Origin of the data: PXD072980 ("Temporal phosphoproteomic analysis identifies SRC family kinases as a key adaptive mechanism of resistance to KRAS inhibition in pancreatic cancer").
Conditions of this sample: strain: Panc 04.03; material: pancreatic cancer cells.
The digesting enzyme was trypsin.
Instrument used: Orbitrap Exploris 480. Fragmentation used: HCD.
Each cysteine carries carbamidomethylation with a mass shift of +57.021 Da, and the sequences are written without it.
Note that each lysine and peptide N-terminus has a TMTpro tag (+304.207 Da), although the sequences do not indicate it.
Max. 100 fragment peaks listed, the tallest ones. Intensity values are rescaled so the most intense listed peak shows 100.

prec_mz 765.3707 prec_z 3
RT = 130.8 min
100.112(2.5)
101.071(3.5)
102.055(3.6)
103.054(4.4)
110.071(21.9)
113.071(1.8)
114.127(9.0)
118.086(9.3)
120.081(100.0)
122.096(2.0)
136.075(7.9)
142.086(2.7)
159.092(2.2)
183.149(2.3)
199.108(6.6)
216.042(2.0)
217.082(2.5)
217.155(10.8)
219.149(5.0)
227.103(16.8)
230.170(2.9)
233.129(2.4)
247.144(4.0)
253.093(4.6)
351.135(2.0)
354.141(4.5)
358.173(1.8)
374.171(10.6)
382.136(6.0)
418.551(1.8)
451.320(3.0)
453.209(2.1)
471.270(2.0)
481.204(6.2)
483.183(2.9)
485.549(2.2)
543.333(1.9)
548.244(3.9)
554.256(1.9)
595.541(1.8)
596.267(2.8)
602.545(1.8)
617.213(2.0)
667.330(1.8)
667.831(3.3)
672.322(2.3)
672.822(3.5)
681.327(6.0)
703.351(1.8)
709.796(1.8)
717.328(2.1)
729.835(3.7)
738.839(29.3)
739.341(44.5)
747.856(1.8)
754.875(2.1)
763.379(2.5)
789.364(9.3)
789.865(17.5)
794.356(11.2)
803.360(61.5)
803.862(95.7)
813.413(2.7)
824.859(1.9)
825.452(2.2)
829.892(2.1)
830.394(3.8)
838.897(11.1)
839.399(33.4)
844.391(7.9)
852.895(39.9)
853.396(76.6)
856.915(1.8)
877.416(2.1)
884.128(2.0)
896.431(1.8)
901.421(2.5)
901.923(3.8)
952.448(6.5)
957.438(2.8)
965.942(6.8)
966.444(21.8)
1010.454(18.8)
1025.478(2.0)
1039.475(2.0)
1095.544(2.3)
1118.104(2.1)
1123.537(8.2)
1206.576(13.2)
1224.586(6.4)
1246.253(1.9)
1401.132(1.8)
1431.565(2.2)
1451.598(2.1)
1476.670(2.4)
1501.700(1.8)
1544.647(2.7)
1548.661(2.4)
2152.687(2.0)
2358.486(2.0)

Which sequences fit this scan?
Y(ph)FSLDLTHDEVPEFVV
How sure: confident, 99%
Other possibilities: none

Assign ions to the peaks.
102.055 (imm E); 110.071 (imm H); 118.086 (y1); 120.081 (imm F); 136.075 (imm Y); 199.108 (int. PE-CO); 216.042 (imm Y(ph)); 217.155 (y2); 219.149 (int. FV-CO); 227.103 (int. PE); 247.144 (int. FV); 253.093 (int. HD); 354.141 (int. THD); 374.171 (int. PEF); 382.136 (int. HDE); 481.204 (int. HDEV); 483.183 (int. THDE); 548.244 (b1); 672.322 (b8-H2O++); 672.822 (b8-H2O++ isotope); 681.327 (b8++); 729.835 (b9-H2O++); 738.839 (b9++); 739.341 (b9++ isotope); 794.356 (b10-H2O++); 803.360 (b10++); 803.862 (b10++ isotope); 852.895 (b11++); 853.396 (b11++ isotope); 877.416 (b4-H2O); 901.421 (b12++); 901.923 (b12++ isotope); 965.942 (b13++); 1010.454 (b5); 1039.475 (b14++); 1095.544 (a6); 1123.537 (b6); 1206.576 (b7-H2O); 1224.586 (b7); 1476.670 (b9)

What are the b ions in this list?
b1, b5, b6, b7, b8, b9, b10, b11, b12, b13 and b14.